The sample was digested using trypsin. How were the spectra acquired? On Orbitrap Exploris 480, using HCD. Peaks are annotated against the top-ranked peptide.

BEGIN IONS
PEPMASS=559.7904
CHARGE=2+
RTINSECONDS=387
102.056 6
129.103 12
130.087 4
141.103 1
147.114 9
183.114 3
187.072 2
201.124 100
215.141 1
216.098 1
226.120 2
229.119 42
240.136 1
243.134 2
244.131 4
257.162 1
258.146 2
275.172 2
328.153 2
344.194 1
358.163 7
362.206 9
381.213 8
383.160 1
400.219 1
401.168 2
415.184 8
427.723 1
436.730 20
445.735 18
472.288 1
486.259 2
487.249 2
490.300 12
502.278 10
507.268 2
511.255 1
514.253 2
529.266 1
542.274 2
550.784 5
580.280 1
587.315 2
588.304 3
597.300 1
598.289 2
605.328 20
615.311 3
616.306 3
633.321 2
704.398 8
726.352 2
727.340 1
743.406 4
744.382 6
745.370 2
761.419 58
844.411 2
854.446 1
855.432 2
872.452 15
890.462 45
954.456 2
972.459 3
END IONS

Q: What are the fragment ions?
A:
y1 +K: 147.114
y2 +Q: 275.172
y3 +S: 362.206
y4 +K: 490.300
y5 +D: 605.328
y6 +V: 704.398
y7 +G: 761.419
y7^2: 381.213
y8 +E: 890.462
y8^2: 445.735
y9^2 +L: 502.278
b2 +DL: 229.119
b3 +E: 358.163
b4 +G: 415.184
b5 +V: 514.253
b8 +DKS: 844.411
b9 +Q: 972.459
y1-18: 129.103
y1-17: 130.087
y2-18: 257.162
y2-17: 258.146
y3-18: 344.194
y4-18: 472.288
y5-18: 587.315
y5-17: 588.304
y7-18: 743.406
y8-18: 872.452
y8-18^2: 436.730
b9-18: 954.456
a2: 201.124
a5: 486.259
parent-18^2: 550.784
EG internal: 187.072
LE-28 internal: 215.141
SQ internal: 216.098
LE internal: 243.134
DK internal: 244.131
GVDK internal: 400.219
EGVD internal: 401.168
imm. E: 102.056

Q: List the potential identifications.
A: DLEGVDKSQK (confidence 99%)

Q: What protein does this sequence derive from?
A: 1,3-propanediol dehydrogenase (DEACI_0773, A0A8S0VVU0), residues 123 to 132.

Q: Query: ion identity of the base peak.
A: m/z 201.124 is assigned as a2, that is, the first 2 residues (DL), charge 1+, minus CO.